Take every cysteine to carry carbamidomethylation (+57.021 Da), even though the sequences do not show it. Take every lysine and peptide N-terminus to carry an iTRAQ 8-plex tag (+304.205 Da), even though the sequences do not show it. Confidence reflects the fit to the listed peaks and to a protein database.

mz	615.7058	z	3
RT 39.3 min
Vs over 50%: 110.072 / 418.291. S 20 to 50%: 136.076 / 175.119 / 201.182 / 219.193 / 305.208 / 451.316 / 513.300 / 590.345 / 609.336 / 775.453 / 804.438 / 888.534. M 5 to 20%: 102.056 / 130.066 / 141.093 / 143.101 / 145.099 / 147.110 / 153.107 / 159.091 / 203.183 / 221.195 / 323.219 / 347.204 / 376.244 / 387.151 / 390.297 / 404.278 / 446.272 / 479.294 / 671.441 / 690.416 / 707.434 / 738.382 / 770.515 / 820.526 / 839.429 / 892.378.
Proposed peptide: LVEEIHLQQK
Conf.: 0.99
Alternative assignments: nothing close
Modified residues: only the fixed ones; Monoisotopic mass: 1844.0981 Da; Bond coverage: 6 of 9; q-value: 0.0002; Source protein: DnaJ-like protein subfamily C member 13 (C7M84_023836, A0A423U2R8); Position in protein: 1423-1432; Taxon: Penaeus vannamei; Stretches of unproven order: V2-E4
Peak labels: 102.056 is immonium E | 110.072 is immonium H | 390.297 is a1 | 418.291 is b1 | 451.316 is y1 | 479.294 is y5++ | 513.300 is b6++ | 690.416 is y3-NH3 | 707.434 is y3 | 775.453 is b4 | 820.526 is y4 | 888.534 is b5
Apparently also in the isolation window: VADPEHDHTGFLTEYVATR, 4+, precursor 616.31. Ions: 175.119 is y1 | 347.204 is y3 | 446.272 is y4 | 590.345 is b3 | 609.336 is y5 | 738.382 is y6 | 839.429 is y7

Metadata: The sample analysed here came from Penaeus vannamei. Experimental condition: material: hepatopancreas; treatment: white spot syndrome virus infection; time: 12 h post infection. Protein cleavage by trypsin. Instrument for these spectra: Q Exactive HF.